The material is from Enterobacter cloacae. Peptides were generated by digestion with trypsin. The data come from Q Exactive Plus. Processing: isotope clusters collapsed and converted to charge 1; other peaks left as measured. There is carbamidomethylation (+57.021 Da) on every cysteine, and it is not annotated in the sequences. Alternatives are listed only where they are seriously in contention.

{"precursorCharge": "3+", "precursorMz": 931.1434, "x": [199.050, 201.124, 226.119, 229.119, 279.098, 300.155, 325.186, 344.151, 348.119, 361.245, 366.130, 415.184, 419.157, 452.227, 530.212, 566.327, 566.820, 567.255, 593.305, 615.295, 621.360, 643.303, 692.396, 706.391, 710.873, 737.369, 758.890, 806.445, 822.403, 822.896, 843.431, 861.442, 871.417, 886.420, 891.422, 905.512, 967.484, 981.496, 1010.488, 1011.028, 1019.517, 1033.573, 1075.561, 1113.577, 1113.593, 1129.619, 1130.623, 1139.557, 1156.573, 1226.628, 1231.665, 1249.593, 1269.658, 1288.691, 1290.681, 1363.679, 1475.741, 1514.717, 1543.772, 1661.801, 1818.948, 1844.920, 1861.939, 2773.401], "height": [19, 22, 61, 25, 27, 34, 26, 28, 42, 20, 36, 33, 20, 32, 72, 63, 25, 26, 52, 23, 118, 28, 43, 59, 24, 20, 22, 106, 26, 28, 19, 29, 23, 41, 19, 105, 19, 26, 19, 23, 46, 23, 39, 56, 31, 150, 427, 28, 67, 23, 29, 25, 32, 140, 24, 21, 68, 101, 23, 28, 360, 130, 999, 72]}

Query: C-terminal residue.
K, that is, lysine.

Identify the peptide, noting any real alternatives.
ADLDDIKDGKDFGIGTPQVNAPYTLK
Estimated confidence: 99%

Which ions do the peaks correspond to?
b3+	300.155
int PQV	325.186
y3+	361.245
b4+	415.184
b5+	530.212
y5+	621.360
b6+	643.303
y6+	692.396
y7+	806.445
b16-H2O++	822.403
b16-NH3++	822.896
b17-NH3++	871.417
b8+	886.420
y8+	905.512
y19++	1011.028
y9+	1033.573
y10-NH3+	1113.593
y10+	1130.623
y11+	1231.665
y12+	1288.691
b16+	1661.801

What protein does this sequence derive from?
3-hydroxy-5-phosphonooxypentane-2,4-dione thiolase (lsrF, A0A7H8UDP2), residues 2 to 27.